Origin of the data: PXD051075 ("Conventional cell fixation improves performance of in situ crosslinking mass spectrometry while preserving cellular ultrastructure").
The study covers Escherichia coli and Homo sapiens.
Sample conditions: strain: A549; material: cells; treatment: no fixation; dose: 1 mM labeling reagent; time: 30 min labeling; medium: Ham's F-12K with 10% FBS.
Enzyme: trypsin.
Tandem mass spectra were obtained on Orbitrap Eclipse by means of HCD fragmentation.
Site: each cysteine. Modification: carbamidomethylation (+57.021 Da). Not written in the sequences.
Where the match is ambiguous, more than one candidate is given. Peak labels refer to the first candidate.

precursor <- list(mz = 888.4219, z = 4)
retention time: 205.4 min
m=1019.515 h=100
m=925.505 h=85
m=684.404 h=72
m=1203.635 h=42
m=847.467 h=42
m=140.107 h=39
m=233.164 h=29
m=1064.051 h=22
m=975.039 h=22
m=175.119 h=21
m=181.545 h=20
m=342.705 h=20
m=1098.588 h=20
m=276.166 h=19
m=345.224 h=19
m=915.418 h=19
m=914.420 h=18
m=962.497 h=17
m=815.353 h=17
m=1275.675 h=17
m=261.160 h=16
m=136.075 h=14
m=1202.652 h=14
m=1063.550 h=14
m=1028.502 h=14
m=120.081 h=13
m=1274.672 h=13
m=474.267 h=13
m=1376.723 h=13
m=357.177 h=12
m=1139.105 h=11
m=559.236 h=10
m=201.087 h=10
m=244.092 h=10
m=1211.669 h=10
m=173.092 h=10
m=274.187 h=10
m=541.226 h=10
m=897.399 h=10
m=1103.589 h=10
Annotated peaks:
136.075	imm. Y
173.092	a2
175.119	y1
201.087	b2
244.092	DGA internal
274.187	y2
342.705	y6 2+
345.224	y3
357.177	K[+56.0262]GD internal
474.267	y4
541.226	b6-H2O
559.236	b6
684.404	y6
815.353	b9
847.467	y7
897.399	b10-NH3
914.420	b10
915.418	b10 isotope
962.497	y8
1019.515	y9
1203.635	y10
1274.672	y11
1275.675	y11 isotope
Sequence: AEGSDVANAVLDGADCIMLSGETAK[+56.0262]GDYPLEAVR
How sure: low, 40%